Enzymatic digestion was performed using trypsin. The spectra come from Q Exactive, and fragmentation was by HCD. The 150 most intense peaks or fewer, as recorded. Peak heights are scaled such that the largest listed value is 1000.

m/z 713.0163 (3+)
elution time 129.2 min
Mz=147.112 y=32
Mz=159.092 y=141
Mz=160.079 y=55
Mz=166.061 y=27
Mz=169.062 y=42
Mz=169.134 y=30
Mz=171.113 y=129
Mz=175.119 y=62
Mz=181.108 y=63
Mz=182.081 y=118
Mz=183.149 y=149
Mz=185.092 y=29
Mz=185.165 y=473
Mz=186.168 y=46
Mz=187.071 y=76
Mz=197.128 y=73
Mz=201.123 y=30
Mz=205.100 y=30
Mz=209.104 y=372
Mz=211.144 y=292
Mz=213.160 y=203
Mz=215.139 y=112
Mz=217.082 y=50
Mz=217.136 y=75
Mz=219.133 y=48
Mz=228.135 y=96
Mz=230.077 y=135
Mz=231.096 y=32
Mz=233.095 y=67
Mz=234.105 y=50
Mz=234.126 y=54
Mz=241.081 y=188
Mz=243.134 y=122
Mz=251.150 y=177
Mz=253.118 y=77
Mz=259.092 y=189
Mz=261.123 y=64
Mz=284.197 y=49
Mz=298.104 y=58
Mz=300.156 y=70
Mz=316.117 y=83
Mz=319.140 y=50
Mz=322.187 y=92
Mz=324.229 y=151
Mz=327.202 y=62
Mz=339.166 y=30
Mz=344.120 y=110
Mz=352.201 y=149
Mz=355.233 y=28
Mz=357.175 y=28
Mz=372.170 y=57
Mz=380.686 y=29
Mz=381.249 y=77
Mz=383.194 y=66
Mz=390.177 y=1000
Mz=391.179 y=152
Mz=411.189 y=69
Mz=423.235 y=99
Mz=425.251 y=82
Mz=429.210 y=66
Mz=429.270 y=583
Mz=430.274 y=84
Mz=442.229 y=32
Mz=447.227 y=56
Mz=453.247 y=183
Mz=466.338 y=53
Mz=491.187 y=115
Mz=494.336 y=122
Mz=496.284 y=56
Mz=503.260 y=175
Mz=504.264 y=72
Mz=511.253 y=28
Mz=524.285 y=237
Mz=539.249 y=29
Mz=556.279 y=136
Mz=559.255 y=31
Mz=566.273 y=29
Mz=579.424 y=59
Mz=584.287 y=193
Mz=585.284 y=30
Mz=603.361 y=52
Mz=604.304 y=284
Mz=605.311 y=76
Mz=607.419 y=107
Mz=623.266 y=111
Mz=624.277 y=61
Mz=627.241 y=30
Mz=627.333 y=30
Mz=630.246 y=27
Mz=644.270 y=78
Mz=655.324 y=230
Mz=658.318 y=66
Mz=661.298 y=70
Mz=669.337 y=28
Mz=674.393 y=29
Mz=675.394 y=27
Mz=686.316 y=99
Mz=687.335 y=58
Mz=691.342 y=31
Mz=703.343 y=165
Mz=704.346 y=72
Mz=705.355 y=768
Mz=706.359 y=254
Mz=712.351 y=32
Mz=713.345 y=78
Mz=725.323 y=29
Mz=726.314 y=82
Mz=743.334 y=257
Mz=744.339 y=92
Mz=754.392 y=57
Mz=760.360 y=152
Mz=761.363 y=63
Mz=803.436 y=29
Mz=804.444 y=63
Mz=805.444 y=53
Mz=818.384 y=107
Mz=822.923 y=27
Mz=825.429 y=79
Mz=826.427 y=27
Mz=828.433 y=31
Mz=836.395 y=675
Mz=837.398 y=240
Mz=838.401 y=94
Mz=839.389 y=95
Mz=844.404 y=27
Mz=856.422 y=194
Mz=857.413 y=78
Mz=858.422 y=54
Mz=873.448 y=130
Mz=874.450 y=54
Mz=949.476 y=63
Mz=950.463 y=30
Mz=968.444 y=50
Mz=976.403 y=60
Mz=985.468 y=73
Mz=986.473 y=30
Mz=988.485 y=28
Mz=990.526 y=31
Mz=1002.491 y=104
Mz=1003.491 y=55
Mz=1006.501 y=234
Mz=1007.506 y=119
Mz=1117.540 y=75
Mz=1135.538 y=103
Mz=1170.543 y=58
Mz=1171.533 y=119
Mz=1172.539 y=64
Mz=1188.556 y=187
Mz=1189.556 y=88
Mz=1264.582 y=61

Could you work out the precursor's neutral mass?
2136.027 Da. Working: subtract the proton mass 1.00728 from the m/z, then multiply by 3.

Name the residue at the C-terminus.
Tyrosine, written Y.

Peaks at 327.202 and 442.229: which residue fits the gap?
The difference is 115.027, which corresponds to aspartate (D), residue mass 115.027.

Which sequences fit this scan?
VINDNFGLEEGLMTTIHAY - 0.99

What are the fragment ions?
[(169.062, "int EG-18"), (171.113, "int GL"), (181.108, "int HA-28"), (182.081, "y1"), (185.165, "a2"), (186.168, "a2 iso1"), (187.071, "int EG"), (197.128, "int TI-18"), (205.100, "int MT-28"), (209.104, "int HA"), (213.160, "b2"), (215.139, "int TI"), (228.135, "int IN"), (230.077, "int ND"), (231.096, "int EE-28"), (233.095, "int MT"), (241.081, "int EE-18"), (243.134, "int LE"), (251.150, "int IH"), (253.118, "y2"), (259.092, "int EE"), (300.156, "int GLE"), (319.140, "int NFG"), (322.187, "int IHA"), (327.202, "b3"), (344.120, "int NDN"), (390.177, "y3"), (391.179, "y3 iso1"), (423.235, "int TIHA"), (442.229, "b4"), (447.227, "int LMTT"), (453.247, "int TTIH"), (491.187, "int NDNF"), (503.260, "y4"), (504.264, "y4 iso1"), (539.249, "b5-17"), (604.304, "y5"), (605.311, "y5 iso1"), (686.316, "b6-17"), (703.343, "b6"), (704.346, "b6 iso1"), (705.355, "y6"), (706.359, "y6 iso1"), (743.334, "b7-17"), (744.339, "b7-17 iso1"), (760.360, "b7"), (761.363, "b7 iso1"), (818.384, "y7-18"), (836.395, "y7"), (837.398, "y7 iso1"), (838.401, "y7 iso2"), (856.422, "b8-17"), (873.448, "b8"), (874.450, "b8 iso1"), (949.476, "y8"), (985.468, "b9-17"), (986.473, "b9-17 iso1"), (988.485, "y9-18"), (1002.491, "b9"), (1003.491, "b9 iso1"), (1006.501, "y9"), (1007.506, "y9 iso1"), (1117.540, "y10-18"), (1135.538, "y10"), (1170.543, "b11-18"), (1171.533, "b11-17"), (1172.539, "b11-17 iso1"), (1188.556, "b11"), (1189.556, "b11 iso1"), (1264.582, "y11")]

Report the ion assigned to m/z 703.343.
It is b6 at m/z 703.343: the first 6 residues (VINDNF), charge 1+.